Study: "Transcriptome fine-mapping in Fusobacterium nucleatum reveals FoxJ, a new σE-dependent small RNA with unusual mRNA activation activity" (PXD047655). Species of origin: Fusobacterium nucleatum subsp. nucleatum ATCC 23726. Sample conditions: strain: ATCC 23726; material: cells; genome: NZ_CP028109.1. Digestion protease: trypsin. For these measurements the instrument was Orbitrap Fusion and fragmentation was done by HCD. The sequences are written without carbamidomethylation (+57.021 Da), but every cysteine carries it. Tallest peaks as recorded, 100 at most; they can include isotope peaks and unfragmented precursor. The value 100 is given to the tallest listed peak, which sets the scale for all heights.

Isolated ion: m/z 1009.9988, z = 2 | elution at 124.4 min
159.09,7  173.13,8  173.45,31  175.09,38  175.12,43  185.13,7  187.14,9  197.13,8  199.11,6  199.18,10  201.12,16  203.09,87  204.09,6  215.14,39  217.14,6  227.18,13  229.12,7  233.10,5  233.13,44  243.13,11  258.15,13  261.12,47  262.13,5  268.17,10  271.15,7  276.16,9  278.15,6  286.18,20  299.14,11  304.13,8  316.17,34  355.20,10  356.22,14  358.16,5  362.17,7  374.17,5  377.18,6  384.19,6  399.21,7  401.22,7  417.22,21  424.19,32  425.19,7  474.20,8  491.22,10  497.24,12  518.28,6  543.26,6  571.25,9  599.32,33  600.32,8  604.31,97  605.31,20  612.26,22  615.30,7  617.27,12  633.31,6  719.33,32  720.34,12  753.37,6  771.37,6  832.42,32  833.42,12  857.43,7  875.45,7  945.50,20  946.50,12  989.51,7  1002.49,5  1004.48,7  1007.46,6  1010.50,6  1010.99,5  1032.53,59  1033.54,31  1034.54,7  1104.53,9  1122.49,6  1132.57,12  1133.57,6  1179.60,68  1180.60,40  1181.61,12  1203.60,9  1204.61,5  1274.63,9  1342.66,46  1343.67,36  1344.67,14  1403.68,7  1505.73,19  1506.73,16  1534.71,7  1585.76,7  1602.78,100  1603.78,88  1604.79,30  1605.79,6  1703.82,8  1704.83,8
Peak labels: 175.12 y1 +R; 377.18 y3 +SD; 491.22 y4 +N; 604.31 y5 +L; 719.33 y6 +D; 832.42 y7 +I; 945.50 y8 +L; 1032.53 y9 +S; 1179.60 y10 +F; 1342.66 y11 +Y; 1505.73 y12 +Y; 753.37 y12++; 1602.78 y13 +P; 1703.82 y14 +T; 203.09 b2 +MA; 316.17 b3 +I; 417.22 b4 +T; 474.20 y4-NH3; 1585.76 y13-NH3; 399.21 b4-H2O; 175.09 a2; 173.13 int. SL-CO; 185.13 int. AI; 187.14 int. IT-CO; 197.13 int. IT-H2O; 199.11 int. TP; 199.18 int. LI-CO; 201.12 int. SL; 215.14 int. IT; 227.18 int. LI; 229.12 int. ID; 233.13 int. PY-CO; 261.12 int. PY; 268.17 int. AIT-H2O; 286.18 int. AIT; 362.17 int. TPY; 424.19 int. PYY; 571.25 int. PYYF; 771.37 int. PYYFSL; 204.09 b2 iso1; 262.13 int. PY iso1; 425.19 int. PYY iso1; 605.31 y5 iso1; 720.34 y6 iso1; 833.42 y7 iso1; 946.50 y8 iso1; 1033.54 y9 iso1; 1034.54 y9 iso2; 1180.60 y10 iso1; 1181.61 y10 iso2; 1343.67 y11 iso1; 1344.67 y11 iso2; 1506.73 y12 iso1; 1603.78 y13 iso1; 1604.79 y13 iso2; 1605.79 y13 iso3; 1704.83 y14 iso1
Call: MAITPYYFSLIDLNSDR
How sure: 0.99
Lower-ranked matches: n/a
Modified residues: none; Calculated mass: 2017.9819 Da; Mass error: +0.6 ppm; Explained intensity: 78%; Bonds covered: 14 of 16; Protein: L-lysine 2,3-aminomutase (kamA, Q8RHX4); Position in protein: 59-75; Precursor neutral mass: 2017.983 Da